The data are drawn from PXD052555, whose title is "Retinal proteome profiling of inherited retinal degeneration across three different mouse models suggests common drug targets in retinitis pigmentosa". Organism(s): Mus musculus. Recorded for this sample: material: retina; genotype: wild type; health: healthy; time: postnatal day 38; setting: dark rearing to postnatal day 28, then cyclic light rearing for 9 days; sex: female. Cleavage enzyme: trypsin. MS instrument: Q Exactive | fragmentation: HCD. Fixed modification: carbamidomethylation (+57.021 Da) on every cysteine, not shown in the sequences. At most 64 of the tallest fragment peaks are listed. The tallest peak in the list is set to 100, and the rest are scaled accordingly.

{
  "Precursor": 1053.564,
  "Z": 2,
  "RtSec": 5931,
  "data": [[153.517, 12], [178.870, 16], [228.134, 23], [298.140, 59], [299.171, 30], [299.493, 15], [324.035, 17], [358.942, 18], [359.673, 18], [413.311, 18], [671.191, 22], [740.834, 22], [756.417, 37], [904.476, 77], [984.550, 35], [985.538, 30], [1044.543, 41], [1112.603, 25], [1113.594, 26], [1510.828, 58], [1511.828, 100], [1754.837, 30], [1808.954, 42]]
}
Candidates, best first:
#1 QVAPAEPTSIQGPLTALQER, probability 0.90
Mods: none; Formula: C91H152N26O31; Matched intensity: 58%; Bonds covered: 5 of 19; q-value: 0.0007; Protein match: Arrestin-C (Arr3, Q9EQP6); Position in protein: 81-100; Residues the ladder does not order: Q1-V2, P4-E6, P7-I10, G12-R20
Fragment matches: b2 at 228.134; int(PAE) at 298.140; b3 at 299.171; y17 2+ at 904.476; y9 at 984.550; p-H2O 2+ at 1044.543; y10 at 1112.603; y14 at 1510.828; y14 iso1 at 1511.828